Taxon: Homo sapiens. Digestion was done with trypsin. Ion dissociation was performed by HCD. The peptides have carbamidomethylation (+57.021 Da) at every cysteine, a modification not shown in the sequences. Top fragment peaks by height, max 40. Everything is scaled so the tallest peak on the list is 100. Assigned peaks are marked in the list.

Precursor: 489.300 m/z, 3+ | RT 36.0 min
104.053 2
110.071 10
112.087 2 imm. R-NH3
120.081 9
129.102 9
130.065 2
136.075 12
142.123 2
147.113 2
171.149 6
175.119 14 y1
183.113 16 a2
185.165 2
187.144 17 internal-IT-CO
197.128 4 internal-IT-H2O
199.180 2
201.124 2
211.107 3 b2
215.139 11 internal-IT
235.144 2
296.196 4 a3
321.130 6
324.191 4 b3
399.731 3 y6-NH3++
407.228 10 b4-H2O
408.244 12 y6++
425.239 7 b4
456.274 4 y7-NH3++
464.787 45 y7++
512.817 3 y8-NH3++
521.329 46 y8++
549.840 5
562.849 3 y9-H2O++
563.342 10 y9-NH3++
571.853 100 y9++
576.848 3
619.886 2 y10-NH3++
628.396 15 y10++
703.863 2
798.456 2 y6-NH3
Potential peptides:
  (pyro)-QVITLLNELKRR	almost certain
Mods: cyclisation to pyroglutamate on the N-terminus | Calculated mass: 1464.8776 Da | Matched intensity: 81% | Backbone bonds with an ion: 6 of 11 | Protein: 3-ketoacyl-CoA thiolase, peroxisomal (ACAA1, P09110) | Residues: 386-397 | Organism: Homo sapiens | Residues whose order the peaks leave open: Q1-V2, N7-R11